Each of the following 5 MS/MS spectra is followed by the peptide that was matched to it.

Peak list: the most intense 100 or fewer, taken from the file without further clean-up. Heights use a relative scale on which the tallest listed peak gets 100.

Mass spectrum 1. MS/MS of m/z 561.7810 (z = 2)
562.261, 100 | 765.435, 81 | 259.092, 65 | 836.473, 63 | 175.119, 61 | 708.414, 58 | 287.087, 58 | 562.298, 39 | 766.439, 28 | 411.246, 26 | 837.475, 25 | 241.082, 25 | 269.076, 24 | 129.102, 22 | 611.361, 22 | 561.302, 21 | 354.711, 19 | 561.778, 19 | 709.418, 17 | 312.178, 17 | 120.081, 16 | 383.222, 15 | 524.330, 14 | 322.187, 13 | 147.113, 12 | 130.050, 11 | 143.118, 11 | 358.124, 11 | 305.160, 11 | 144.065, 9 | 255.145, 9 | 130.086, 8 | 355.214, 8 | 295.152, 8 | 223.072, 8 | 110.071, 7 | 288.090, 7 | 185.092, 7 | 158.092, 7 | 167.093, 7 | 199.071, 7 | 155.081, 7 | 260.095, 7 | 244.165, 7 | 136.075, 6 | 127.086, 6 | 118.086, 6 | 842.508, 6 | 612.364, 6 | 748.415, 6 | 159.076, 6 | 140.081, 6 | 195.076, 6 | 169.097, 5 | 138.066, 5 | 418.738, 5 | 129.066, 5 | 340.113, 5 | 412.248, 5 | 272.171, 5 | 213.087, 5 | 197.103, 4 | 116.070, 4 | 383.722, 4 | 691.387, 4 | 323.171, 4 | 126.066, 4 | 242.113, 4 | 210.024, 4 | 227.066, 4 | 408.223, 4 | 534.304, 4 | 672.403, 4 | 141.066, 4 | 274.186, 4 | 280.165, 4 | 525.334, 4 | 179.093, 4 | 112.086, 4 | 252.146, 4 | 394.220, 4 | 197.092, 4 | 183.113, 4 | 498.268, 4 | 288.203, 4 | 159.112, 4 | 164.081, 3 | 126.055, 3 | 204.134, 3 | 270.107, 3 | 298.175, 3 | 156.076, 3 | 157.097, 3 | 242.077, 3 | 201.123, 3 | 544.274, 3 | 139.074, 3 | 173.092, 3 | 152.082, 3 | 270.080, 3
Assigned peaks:
* 175.12 = y1 +R
* 312.18 = y2 +H
* 411.25 = y3 +V
* 524.33 = y4 +I
* 611.36 = y5 +S
* 708.41 = y6 +P
* 354.71 = y6++
* 765.44 = y7 +G
* 383.22 = y7++
* 836.47 = y8 +A
* 418.74 = y8++
* 287.09 = b2 +[Acetyl]-DE
* 358.12 = b3 +A
* 158.09 = y1-NH3
* 295.15 = y2-NH3
* 394.22 = y3-NH3
* 691.39 = y6-NH3
* 748.42 = y7-NH3
* 269.08 = b2-H2O
* 340.11 = b3-H2O
* 130.05 = a1
* 259.09 = a2
* 561.78 = precursor++
* 127.09 = internal-GP-CO
* 129.07 = internal-AG
* 155.08 = internal-GP
* 157.10 = internal-PS-CO
* 183.11 = internal-SI-H2O
* 185.09 = internal-PS
* 201.12 = internal-SI
* 242.11 = internal-GPS
* 280.17 = internal-PSI-H2O
* 298.18 = internal-PSI
* 534.30 = internal-PSIVH
* 110.07 = imm H
* 112.09 = imm R-NH3
* 260.10 = a2 iso1
* 270.08 = b2-H2O iso1
* 288.09 = b2 iso1
* 355.21 = y6++ iso1
* 383.72 = y7++ iso1
* 412.25 = y3 iso1
* 525.33 = y4 iso1
* 612.36 = y5 iso1
* 709.42 = y6 iso1
* 766.44 = y7 iso1
* 837.48 = y8 iso1
Ranking: {"[Acetyl]-DEAGPSIVHR": 0.99}
Formula: C47H75N15O17; Theoretical neutral mass: 1121.5465 Da; Precursor mass error: +0.8 ppm; Measured neutral mass: 1121.547 Da

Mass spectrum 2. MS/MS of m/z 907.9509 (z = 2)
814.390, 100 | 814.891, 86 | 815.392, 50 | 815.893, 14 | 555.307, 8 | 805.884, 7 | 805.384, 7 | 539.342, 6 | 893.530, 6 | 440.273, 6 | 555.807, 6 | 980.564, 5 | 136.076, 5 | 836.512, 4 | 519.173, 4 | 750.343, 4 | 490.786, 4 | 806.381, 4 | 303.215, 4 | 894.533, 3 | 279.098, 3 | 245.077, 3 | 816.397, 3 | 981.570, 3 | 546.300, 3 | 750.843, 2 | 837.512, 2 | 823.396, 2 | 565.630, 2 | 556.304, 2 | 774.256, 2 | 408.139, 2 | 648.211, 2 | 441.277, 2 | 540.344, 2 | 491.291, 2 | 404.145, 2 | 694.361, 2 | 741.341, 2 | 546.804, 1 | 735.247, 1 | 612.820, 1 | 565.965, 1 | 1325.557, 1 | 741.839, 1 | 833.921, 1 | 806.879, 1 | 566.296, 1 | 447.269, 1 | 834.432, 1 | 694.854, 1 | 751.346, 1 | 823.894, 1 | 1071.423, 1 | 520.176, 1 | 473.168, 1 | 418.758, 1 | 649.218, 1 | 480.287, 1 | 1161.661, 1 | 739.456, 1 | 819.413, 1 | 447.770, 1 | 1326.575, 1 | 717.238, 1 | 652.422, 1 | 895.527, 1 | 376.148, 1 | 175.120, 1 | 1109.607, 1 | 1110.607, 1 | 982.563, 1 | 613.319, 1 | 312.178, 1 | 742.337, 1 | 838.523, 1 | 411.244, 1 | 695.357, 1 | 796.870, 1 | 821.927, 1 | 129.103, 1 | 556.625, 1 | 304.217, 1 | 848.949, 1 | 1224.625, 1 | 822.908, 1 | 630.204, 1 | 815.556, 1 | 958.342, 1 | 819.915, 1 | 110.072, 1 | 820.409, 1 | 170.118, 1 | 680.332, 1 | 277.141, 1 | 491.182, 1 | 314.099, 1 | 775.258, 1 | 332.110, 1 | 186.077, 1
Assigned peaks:
* 303.22 = y2 +RK
* 440.27 = y3 +H
* 539.34 = y4 +V
* 652.42 = y5 +I
* 739.46 = y6 +S
* 836.51 = y7 +P
* 418.76 = y7++
* 893.53 = y8 +G
* 447.27 = y8++
* 980.56 = y9 +S
* 490.79 = y9++
* 1109.61 = y10 +E
* 555.31 = y10++
* 1224.63 = y11 +D
* 612.82 = y11++
* 822.91 = y14++ +QEY
* 129.10 = y1-H2O
* 546.30 = y10-H2O++
* 814.39 = y14-NH3++
* 245.08 = internal-DE
* 279.10 = internal-YD
* 314.10 = internal-DES-H2O
* 332.11 = internal-DES
* 408.14 = internal-EYD
* 110.07 = imm H
* 136.08 = imm Y
* 304.22 = y2 iso1
* 441.28 = y3 iso1
* 447.77 = y8++ iso1
* 491.29 = y9++ iso1
* 540.34 = y4 iso1
* 546.80 = y10-H2O++ iso1
* 555.81 = y10++ iso1
* 613.32 = y11++ iso1
* 814.89 = y14-NH3++ iso1
* 815.39 = y14-NH3++ iso2
* 815.89 = y14-NH3++ iso3
* 837.51 = y7 iso1
* 894.53 = y8 iso1
* 981.57 = y9 iso1
* 1110.61 = y10 iso1
Ranking: {"[Acetyl]-KQEYDESGPSIVHRK": 0.90}
Formula: C78H123N23O27; Theoretical neutral mass: 1813.8959 Da; Precursor mass error: -4.8 ppm; Measured neutral mass: 1813.887 Da

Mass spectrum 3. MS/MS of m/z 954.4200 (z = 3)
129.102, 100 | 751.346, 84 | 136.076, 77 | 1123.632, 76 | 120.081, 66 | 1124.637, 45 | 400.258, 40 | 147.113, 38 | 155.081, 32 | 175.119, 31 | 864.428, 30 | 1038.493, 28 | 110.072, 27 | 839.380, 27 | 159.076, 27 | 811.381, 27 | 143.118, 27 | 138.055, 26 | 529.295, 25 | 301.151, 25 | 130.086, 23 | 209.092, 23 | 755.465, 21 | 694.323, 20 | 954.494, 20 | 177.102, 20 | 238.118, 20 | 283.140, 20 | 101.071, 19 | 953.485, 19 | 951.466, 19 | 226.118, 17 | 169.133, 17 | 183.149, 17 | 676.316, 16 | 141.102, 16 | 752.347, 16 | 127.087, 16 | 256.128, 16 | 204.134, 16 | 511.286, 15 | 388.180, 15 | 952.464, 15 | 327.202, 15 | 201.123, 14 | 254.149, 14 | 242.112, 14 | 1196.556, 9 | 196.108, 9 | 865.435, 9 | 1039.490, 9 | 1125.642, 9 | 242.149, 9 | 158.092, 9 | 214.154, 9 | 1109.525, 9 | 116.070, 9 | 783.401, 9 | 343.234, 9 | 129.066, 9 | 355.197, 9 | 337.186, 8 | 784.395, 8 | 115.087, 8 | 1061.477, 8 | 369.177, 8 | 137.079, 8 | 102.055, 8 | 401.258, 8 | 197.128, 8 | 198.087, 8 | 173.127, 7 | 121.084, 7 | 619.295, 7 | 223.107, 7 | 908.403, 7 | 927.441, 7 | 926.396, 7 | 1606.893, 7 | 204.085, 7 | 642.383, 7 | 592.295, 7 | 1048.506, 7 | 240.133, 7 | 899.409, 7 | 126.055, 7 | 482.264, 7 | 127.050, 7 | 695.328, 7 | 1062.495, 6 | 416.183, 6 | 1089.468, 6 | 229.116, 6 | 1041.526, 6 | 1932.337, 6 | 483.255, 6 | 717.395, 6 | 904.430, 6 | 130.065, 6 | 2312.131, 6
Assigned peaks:
* 175.12 = y1 +R
* 694.32 = y8
* 751.35 = y9 +G
* 864.43 = y10 +L
* 951.47 = y11 +S
* 1038.49 = y12 +S
* 1109.53 = y13 +A
* 1196.56 = y14 +S
* 619.30 = b7
* 676.32 = b8 +G
* 839.38 = b9 +Y
* 926.40 = b10 +S
* 1089.47 = b11 +Y
* 158.09 = y1-NH3
* 416.18 = y5-NH3
* 301.15 = b7-H2O++
* 908.40 = b10-H2O
* 811.38 = a9
* 1061.48 = a11
* 120.08 = imm F
* 136.08 = imm Y
* 121.08 = imm F iso1
* 137.08 = imm Y iso1
* 695.33 = y8 iso1
* 752.35 = y9 iso1
* 865.44 = y10 iso1
* 952.46 = y11 iso1
* 1039.49 = y12 iso1
Ranking: {"RGGGGSFGYSYGGGSGGGFSASSLGGGFGGGSR": 0.90}
Formula: C121H173N39O43; Theoretical neutral mass: 2860.2549 Da; Precursor mass error: -5.9 ppm; Measured neutral mass: 2860.238 Da

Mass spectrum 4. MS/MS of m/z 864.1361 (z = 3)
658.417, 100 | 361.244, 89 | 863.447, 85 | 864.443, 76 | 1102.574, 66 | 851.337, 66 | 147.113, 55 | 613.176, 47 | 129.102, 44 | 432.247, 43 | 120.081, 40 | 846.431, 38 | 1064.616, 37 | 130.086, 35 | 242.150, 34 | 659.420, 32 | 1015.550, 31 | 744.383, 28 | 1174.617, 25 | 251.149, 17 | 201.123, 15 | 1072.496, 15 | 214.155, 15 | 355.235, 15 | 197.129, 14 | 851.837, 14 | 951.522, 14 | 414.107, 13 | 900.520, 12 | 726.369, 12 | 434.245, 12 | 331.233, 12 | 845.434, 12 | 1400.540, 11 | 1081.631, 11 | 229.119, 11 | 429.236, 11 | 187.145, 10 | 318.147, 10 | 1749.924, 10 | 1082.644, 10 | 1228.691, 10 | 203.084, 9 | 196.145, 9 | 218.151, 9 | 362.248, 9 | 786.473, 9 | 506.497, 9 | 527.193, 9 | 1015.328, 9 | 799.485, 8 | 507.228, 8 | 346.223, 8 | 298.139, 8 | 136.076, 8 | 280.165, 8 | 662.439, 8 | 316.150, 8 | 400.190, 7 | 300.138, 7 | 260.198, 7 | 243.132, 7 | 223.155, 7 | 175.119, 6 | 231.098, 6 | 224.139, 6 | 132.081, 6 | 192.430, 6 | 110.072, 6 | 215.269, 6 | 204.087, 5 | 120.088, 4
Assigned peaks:
* 147.11 = y1 +K
* 260.20 = y2 +I
* 361.24 = y3 +T
* 658.42 = y6 +PTV
* 786.47 = y7 +Q
* 900.52 = y8 +N
* 1015.55 = y9 +D
* 1102.57 = y10 +S
* 1749.92 = y16
* 201.12 = b2 +TV
* 129.10 = y1-H2O
* 130.09 = y1-NH3
* 120.08 = imm F
* 362.25 = y3 iso1
* 659.42 = y6 iso1
Ranking: {"TVVPTKKSQIFSTASDNQPTVTIK": 0.90}
Formula: C114H192N30O38; Theoretical neutral mass: 2589.4014 Da; Precursor mass error: -5.8 ppm; Measured neutral mass: 2589.386 Da

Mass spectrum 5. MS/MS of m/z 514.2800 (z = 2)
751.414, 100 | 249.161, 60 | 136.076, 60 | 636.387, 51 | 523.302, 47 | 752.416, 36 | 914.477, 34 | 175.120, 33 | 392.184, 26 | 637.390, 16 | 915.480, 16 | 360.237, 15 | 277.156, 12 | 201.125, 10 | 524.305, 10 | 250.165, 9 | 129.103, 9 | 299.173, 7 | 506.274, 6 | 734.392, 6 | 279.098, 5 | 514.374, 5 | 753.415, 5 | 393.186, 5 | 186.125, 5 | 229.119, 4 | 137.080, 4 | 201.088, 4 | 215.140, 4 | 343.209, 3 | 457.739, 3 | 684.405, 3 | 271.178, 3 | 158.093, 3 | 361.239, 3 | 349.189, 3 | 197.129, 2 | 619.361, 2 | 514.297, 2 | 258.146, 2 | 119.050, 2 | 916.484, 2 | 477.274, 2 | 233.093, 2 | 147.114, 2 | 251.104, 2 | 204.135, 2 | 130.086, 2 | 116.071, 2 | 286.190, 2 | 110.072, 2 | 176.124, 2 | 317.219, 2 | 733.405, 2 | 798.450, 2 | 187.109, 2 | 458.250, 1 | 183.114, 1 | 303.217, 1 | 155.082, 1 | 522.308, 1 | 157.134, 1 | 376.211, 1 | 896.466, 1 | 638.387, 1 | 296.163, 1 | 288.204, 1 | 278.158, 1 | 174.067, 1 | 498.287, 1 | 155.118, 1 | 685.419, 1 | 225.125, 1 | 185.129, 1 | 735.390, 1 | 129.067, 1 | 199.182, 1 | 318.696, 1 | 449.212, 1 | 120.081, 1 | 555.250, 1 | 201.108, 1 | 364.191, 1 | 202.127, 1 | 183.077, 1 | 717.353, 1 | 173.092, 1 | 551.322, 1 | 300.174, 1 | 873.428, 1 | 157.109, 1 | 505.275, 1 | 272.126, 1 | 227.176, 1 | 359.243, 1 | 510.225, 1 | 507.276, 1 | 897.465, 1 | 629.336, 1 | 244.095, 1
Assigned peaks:
* 175.12 = y1 +R
* 303.22 = y2 +K
* 360.24 = y3 +G
* 523.30 = y4 +Y
* 636.39 = y5 +I
* 318.70 = y5++
* 751.41 = y6 +D
* 376.21 = y6++
* 914.48 = y7 +Y
* 457.74 = y7++
* 277.16 = b2 +IY
* 392.18 = b3 +D
* 157.11 = y1-H2O
* 158.09 = y1-NH3
* 286.19 = y2-NH3
* 343.21 = y3-NH3
* 506.27 = y4-NH3
* 619.36 = y5-NH3
* 733.41 = y6-H2O
* 734.39 = y6-NH3
* 896.47 = y7-H2O
* 249.16 = a2
* 364.19 = a3
* 186.13 = internal-GK
* 201.13 = internal-DI-CO
* 229.12 = internal-DI
* 251.10 = internal-YD-CO
* 279.10 = internal-YD
* 349.19 = internal-YGK
* 555.25 = internal-YDIY
* 136.08 = imm Y
* 137.08 = imm Y iso1
* 176.12 = y1 iso1
* 202.13 = internal-DI-CO iso1
* 250.17 = a2 iso1
* 278.16 = b2 iso1
* 361.24 = y3 iso1
* 393.19 = b3 iso1
* 507.28 = y4-NH3 iso1
* 524.31 = y4 iso1
* 637.39 = y5 iso1
* 735.39 = y6-NH3 iso1
* 752.42 = y6 iso1
* 753.42 = y6 iso2
* 897.47 = y7-H2O iso1
* 915.48 = y7 iso1
* 916.48 = y7 iso2
Ranking: {"IYDIYGKR": 0.90}
Formula: C48H74N12O13; Theoretical neutral mass: 1026.5498 Da; Precursor mass error: -4.3 ppm; Measured neutral mass: 1026.545 Da

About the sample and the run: The sample was prepared from Homo sapiens. Fragmented using HCD.